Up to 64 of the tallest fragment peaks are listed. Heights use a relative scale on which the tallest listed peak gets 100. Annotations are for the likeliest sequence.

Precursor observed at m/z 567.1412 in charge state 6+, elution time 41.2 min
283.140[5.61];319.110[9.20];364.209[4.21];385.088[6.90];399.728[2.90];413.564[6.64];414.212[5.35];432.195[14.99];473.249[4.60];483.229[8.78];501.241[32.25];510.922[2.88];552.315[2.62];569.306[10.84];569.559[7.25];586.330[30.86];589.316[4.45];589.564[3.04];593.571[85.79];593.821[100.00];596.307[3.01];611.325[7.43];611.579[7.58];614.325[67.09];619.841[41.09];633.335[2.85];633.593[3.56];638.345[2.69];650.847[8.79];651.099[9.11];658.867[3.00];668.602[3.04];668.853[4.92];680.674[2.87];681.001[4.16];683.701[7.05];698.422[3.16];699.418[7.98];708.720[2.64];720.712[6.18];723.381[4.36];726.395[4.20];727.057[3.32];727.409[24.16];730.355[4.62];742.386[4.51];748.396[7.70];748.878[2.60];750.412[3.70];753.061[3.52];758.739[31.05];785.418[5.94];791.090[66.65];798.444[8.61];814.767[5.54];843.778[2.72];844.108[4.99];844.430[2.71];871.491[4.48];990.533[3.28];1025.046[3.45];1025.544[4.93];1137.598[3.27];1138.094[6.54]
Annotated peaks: y10 990.533, y11(2+) +I 552.315, y20(2+) 1025.046, y20(3+) 683.701, y21(3+) +Q 726.395, y22(2+) +P 1137.598, y22(3+) 758.739, y23(3+) +P 791.090, y24(3+) +A 814.767, y25(3+) +S 843.778, b4 414.212, b5 +S 501.241, b6 +I 614.325, b7 +L 727.409, b7(2+) 364.209, b8 +A 798.444, b8(2+) 399.728, b13(2+) 611.325, b5-18 483.229, b6-18 596.307, a5 473.249, a6 586.330, a7 699.418, y25(3+) iso1 844.108, y20(2+) iso1 1025.544, y22(2+) iso1 1138.094
Interpretation: RGAESILAASAPPQHQERPGAVAIGSVRGQTTGK 90%
Elemental formula: C143H241N49O47 | Mass error: +1.8 ppm | Explained intensity: 46% | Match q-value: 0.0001 | From protein: Ataxin-2-like protein (Atxn2l, Q7TQH0) | Protein positions: 71-104 | Precursor neutral mass: 3396.804 Da

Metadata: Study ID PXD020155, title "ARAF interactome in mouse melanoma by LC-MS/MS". The sample under study is from Mus musculus. Sample conditions: strain: NRAS-mutated mouse melanoma cells; material: cultured melanoma cells; medium: HAM F-12 with 10% fetal bovine serum; extract: anti-ARAF immunoprecipitation, on-bead tryptic digest. The sample was digested using trypsin. Spectra from Q Exactive HF-X, fragmentation method HCD.